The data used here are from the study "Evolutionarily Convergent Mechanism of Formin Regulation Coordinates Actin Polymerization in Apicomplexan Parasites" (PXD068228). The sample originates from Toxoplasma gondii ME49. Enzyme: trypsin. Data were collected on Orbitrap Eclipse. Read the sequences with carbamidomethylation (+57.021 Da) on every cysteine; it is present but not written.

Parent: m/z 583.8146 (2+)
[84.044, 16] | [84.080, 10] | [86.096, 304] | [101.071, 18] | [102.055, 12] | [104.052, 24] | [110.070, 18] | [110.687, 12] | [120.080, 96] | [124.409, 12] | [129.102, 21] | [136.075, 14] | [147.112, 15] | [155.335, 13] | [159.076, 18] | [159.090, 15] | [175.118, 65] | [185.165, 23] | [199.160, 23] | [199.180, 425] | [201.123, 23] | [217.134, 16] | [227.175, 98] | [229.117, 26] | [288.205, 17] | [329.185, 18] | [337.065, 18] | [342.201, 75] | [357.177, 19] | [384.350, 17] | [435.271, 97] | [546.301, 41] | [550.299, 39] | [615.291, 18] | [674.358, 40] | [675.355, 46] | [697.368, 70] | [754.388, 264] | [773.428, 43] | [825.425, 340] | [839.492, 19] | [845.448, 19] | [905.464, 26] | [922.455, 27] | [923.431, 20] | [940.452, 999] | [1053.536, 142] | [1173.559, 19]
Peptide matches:
1) LLDAGFDFLR - 99%
Molecular formula: C55H83N13O15
Explained intensity: 83%
Bonds covered: 9 of 9
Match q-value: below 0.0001
Order taken from the database: none
Peaks accounted for: 175.118 is y(1)+, 288.205 is y(2)+, 435.271 is y(3)+, 550.299 is y(4)+, 697.368 is y(5)+, 754.388 is y(6)+, 825.425 is y(7)+, 940.452 is y(8)+, 1053.536 is y(9)+, 227.175 is b(2)+, 342.201 is b(3)+, 923.431 is y(8)-NH3+, 199.180 is a(2)+, 201.123 is internal LD-CO, 229.117 is internal LD, 357.177 is internal LDAG, 86.096 is Imm-L/I, 120.080 is Imm-F